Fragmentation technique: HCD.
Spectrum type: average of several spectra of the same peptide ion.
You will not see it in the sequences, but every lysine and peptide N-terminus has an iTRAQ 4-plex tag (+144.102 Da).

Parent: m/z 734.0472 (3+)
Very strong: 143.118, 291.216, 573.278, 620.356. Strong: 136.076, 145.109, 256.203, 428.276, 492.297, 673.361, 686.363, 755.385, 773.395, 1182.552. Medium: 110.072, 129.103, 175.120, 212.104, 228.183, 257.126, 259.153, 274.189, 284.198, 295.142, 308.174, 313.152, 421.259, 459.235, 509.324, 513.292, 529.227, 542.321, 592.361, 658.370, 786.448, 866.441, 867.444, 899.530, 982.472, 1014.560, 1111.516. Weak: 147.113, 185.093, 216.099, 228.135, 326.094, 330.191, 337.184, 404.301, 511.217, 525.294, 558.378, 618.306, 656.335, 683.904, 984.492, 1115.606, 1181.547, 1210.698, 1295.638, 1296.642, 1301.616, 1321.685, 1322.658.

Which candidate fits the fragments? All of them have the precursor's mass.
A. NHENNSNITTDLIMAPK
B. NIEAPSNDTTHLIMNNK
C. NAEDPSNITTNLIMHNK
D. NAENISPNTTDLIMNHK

The answer is D, NAENISPNTTDLIMNHK.

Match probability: 99%
Peak labels: 291.216 = y1; 428.276 = y2; 542.321 = y3; 673.361 = y4; 337.184 = y4 2+; 786.448 = y5; 899.530 = y6; 1014.560 = y7; 1115.606 = y8; 259.153 = b1; 330.191 = b2; 459.235 = b3; 573.278 = b4; 686.363 = b5; 773.395 = b6; 984.492 = b8; 1301.616 = b11; 274.189 = y1-NH3; 525.294 = y3-NH3; 656.335 = y4-NH3; 755.385 = b6-H2O; 658.370 = a5; 185.093 = SP internal; 212.104 = PN internal; 216.099 = NT internal; 228.135 = NI internal; 295.142 = PNT-H2O internal; 313.152 = PNT internal; 529.227 = PNTTD internal; 110.072 = H immonium; 145.109 = whole tag